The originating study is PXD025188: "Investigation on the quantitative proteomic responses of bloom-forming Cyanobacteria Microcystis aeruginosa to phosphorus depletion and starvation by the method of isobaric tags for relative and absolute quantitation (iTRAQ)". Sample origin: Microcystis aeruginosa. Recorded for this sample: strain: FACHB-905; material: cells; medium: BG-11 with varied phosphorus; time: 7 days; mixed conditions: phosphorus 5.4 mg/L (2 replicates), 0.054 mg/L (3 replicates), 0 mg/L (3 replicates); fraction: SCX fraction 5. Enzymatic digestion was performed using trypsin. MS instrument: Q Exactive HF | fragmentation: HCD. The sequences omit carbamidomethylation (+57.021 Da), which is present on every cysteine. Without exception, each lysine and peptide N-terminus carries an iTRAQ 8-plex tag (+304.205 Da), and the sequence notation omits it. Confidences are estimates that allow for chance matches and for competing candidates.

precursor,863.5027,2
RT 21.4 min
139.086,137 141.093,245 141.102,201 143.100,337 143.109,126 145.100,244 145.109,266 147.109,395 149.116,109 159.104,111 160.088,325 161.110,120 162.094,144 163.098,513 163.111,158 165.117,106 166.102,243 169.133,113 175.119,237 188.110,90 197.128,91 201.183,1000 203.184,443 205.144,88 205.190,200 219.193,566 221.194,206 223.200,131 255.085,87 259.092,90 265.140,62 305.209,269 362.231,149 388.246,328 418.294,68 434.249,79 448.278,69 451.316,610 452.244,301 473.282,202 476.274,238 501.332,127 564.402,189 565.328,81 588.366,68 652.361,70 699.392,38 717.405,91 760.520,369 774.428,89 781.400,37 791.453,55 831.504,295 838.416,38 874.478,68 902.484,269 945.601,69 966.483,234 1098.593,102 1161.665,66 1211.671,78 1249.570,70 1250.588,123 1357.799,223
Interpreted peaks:
mz,ion
305.209,intact tag
451.316,y1
452.244,b1
501.332,b2-64
564.402,y2
565.328,b2
588.366,b3-64
652.361,b3
717.405,b4-64
760.520,y4
774.428,b5-64
781.400,b4
831.504,precursor-64^2
838.416,b5
902.484,b6-64
945.601,y6
966.483,b6
1161.665,y8
Peptide call: M(ox)LSEGQPVLK, probability 0.99
PTMs: oxidation on M1
Theoretical neutral mass: 1724.9956 Da
Intensity explained: 27%
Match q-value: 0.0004
Source protein: Transglutaminase-like domain-containing protein (MAE_05380, B0JP49)
Residues: 520-529